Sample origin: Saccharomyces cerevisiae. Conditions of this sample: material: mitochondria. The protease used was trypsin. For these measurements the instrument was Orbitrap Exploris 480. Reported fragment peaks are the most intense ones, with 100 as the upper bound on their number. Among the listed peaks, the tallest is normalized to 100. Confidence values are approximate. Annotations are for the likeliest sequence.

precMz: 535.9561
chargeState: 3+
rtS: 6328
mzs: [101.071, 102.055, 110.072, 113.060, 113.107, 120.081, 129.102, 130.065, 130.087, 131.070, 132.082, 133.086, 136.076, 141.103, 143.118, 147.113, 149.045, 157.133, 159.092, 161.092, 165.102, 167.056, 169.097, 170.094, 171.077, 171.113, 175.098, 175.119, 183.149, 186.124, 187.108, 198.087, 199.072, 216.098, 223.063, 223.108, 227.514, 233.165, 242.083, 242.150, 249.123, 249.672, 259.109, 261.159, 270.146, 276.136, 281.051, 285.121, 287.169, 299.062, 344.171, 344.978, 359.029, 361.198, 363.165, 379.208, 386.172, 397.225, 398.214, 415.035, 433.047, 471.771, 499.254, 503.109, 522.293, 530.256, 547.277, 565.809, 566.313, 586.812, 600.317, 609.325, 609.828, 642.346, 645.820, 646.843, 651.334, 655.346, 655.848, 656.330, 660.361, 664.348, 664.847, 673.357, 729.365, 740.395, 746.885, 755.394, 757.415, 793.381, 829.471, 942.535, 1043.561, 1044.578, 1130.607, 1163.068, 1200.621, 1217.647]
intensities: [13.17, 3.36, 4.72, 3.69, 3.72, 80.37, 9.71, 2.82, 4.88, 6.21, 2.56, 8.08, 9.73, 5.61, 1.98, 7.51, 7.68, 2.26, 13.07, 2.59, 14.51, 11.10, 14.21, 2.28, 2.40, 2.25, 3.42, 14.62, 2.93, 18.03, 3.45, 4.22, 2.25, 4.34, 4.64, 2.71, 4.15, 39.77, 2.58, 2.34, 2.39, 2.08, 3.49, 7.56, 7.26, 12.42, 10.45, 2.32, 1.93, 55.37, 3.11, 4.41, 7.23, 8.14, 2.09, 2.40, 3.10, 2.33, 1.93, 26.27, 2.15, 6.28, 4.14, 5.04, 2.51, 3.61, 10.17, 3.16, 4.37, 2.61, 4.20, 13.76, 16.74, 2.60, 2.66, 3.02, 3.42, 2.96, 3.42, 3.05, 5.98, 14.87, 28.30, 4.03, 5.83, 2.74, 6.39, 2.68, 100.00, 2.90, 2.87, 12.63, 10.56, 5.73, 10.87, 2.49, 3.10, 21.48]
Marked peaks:
mz,ion
175.12,y(1)
361.20,y(2)
547.28,y(3)
660.36,y(4)
757.42,y(5)
379.21,y(5) 2+
942.54,y(6)
471.77,y(6) 2+
522.29,y(7) 2+
1130.61,y(8)
565.81,y(8) 2+
1217.65,y(9)
609.33,y(9) 2+
673.36,y(10) 2+
746.89,y(11) 2+
261.16,b(2)
344.17,y(2)-NH3
530.26,y(3)-NH3
740.40,y(5)-NH3
1200.62,y(9)-NH3
600.32,y(9)-H2O 2+
664.35,y(10)-H2O 2+
664.85,y(10)-NH3 2+
233.17,a(2)
198.09,int QS-H2O
216.10,int QS
276.14,int FQ
287.17,int TK[Carbamidomethyl]
363.17,int FQS
397.23,int PLW
101.07,immonium Q
120.08,immonium F
159.09,immonium W
566.31,y(8) 2+ isotope
609.83,y(9) 2+ isotope
Putative IDs:
* IFQSSTK[Carbamidomethyl]PLWWR (prob. 90%)
Molecular formula: C77H112N20O18
Calculated monoisotopic mass: 1604.8463 Da
Error: +0.1 ppm
Matched intensity: 56%
Cleavages seen: 11 of 11
From protein: Cytochrome c oxidase subunit 7, mitochondrial (COX7, P10174)
Organism: Saccharomyces cerevisiae